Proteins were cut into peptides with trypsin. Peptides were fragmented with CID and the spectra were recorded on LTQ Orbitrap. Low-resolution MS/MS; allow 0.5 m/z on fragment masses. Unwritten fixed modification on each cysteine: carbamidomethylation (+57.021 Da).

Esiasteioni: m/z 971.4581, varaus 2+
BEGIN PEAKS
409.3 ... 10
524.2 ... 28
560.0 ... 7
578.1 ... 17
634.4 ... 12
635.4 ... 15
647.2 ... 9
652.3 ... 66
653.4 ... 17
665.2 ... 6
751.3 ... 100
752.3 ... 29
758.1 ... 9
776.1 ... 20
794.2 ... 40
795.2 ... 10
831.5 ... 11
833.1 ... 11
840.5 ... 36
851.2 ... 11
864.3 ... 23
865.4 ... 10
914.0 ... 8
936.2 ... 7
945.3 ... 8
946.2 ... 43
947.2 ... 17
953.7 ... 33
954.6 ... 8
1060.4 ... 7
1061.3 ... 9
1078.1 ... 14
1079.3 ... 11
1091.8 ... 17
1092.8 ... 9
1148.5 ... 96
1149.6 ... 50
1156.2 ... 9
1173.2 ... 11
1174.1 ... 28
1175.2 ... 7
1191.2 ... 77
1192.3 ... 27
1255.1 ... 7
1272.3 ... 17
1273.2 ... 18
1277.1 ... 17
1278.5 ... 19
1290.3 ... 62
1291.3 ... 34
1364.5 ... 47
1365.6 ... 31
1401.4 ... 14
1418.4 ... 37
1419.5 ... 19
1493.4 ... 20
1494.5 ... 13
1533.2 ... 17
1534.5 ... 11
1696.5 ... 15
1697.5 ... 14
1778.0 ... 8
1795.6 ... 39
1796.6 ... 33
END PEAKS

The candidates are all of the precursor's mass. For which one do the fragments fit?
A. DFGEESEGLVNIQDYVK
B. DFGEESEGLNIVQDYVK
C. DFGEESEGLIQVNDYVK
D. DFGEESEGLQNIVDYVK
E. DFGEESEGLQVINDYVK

Option B, DFGEESEGLNIVQDYVK.

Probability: 0.99
Assigned peaks:
409.3 y3
524.2 y4
560.0 b5-H2O
578.1 b5
647.2 b6-H2O
652.3 y5
653.4 y5 isotope
665.2 b6
751.3 y6
752.3 y6 isotope
776.1 b7-H2O
794.2 b7
795.2 b7 isotope
833.1 b8-H2O
840.5 y15²⁺
851.2 b8
864.3 y7
865.4 y7 isotope
914.0 y16²⁺
936.2 a9
946.2 b9-H2O
947.2 b9-H2O isotope
1060.4 b10-H2O
1061.3 b10-NH3
1078.1 b10
1079.3 b10 isotope
1148.5 y10
1149.6 y10 isotope
1173.2 b11-H2O
1191.2 b11
1192.3 b11 isotope
1272.3 b12-H2O
1290.3 b12
1291.3 b12 isotope
1364.5 y12
1365.6 y12 isotope
1401.4 b13-NH3
1418.4 b13
1419.5 b13 isotope
1493.4 y13
1494.5 y13 isotope
1696.5 b15
1697.5 b15 isotope
1795.6 b16
1796.6 b16 isotope